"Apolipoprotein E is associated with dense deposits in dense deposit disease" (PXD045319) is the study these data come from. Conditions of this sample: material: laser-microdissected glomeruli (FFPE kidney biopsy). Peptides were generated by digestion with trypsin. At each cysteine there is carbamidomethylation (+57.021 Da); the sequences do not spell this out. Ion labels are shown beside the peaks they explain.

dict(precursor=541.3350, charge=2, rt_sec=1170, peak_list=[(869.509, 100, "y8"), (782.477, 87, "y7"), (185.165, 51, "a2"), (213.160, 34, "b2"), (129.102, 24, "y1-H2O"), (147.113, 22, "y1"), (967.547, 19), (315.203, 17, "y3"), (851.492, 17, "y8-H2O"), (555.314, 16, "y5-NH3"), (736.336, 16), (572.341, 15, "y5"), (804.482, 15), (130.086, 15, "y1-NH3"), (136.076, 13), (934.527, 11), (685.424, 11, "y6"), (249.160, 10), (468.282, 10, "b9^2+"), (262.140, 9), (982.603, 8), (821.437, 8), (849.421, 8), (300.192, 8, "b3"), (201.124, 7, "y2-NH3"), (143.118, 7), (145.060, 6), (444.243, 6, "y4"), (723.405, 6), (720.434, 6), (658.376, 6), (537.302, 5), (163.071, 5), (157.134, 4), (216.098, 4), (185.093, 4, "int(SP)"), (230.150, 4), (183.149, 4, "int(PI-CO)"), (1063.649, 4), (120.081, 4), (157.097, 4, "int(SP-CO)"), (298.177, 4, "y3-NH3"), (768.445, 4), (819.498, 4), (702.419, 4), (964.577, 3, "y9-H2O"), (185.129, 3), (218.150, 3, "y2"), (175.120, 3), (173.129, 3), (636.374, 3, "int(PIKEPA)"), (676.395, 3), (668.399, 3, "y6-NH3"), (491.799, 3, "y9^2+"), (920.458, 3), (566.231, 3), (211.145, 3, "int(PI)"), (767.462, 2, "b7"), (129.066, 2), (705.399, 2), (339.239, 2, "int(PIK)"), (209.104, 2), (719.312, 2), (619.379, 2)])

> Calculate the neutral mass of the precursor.
Applying (m/z − 1.00728) × 2 yields 1080.655 Da.

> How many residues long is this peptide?
10 residues.

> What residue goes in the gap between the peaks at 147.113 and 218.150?
Difference 71.037, in line with alanine (A) (residue mass 71.037).

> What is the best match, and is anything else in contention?
- VLSPIKEPAK, probability 99%